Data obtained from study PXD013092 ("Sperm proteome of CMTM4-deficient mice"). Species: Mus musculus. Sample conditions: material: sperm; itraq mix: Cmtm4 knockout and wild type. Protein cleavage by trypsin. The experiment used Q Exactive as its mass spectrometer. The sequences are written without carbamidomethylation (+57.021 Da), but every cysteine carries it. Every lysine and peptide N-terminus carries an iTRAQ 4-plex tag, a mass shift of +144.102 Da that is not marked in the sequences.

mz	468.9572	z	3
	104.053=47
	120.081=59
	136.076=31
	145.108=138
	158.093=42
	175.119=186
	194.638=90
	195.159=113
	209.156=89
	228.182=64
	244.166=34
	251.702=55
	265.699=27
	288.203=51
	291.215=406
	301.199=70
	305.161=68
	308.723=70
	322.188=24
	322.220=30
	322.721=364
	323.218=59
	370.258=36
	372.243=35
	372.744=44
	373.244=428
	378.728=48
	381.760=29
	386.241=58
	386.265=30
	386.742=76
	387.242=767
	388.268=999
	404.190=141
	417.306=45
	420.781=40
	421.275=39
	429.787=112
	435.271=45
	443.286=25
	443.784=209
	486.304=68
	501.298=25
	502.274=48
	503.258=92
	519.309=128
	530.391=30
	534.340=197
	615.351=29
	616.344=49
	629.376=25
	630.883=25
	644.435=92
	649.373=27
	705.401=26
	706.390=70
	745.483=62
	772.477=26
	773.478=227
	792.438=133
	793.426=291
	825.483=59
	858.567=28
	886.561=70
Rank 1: KINELMPK
Estimated confidence: 99%
Next best: nothing close
Mods: only the fixed ones
Precursor mass error: -2.7 ppm
Cleavages seen: 7 of 7
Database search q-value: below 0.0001
Measured neutral mass: 1403.850 Da
Matched peaks: imm(M) 104.05, whole tag 145.11, y2^2+ 194.64, b1^2+ 209.16, b2^2+ 265.70, y1 291.22, b3^2+ 322.72, y2-H2O 370.26, b4-NH3^2+ 378.73, b4^2+ 387.24, y2 388.27, b1 417.31, b5-NH3^2+ 435.27, b5^2+ 443.78, y3-H2O 501.30, y3 519.31, b2 530.39, b3 644.44, a4 745.48, b4 773.48, a5 858.57, b5 886.56